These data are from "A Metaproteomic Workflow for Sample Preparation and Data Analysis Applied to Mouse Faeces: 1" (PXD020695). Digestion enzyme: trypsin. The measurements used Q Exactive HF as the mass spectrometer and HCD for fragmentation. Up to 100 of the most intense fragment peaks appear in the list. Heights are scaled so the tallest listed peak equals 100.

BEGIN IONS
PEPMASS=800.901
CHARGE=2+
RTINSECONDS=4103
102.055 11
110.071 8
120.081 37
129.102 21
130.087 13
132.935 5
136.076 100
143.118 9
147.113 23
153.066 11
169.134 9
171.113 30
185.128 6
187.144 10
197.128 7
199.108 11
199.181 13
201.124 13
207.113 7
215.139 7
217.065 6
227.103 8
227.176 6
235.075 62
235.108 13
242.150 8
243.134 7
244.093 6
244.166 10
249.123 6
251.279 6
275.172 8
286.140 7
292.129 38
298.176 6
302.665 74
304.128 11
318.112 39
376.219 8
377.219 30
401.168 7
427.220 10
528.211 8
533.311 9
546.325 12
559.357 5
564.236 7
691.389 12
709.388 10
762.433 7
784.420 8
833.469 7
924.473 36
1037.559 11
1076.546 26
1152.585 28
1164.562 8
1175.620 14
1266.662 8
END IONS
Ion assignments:
| m/z | ion |
|---|---|
| 147.113 | y1 |
| 275.172 | y3 |
| 376.219 | y4 |
| 546.325 | y6 |
| 709.388 | y7 |
| 924.473 | y9 |
| 1037.559 | y10 |
| 1152.585 | y11 |
| 235.075 | b2 |
| 564.236 | b5 |
| 129.102 | y1-H2O |
| 130.087 | y1-NH3 |
| 201.124 | y2-NH3 |
| 217.065 | b2-H2O |
| 318.112 | b3-H2O |
| 143.118 | int GI-CO |
| 171.113 | int GI |
| 187.144 | int TI-CO |
| 197.128 | int TI-H2O |
| 215.139 | int TI |
| 292.129 | int QY |
| 136.076 | Imm-Y |
Candidate peptides:
1. M[Oxidation]STIDLSQYGITGAK (confidence 99%)
Modifications: oxidation on M1; Molecular formula: C68H113N17O25S; Calculated monoisotopic mass: 1599.7814 Da; Bond coverage: 9 of 14; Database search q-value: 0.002; Measured neutral mass: 1599.787 Da; Stretches of unproven order: M1-S2, T3-I4, S7-Q8, G10-I11, G13-A14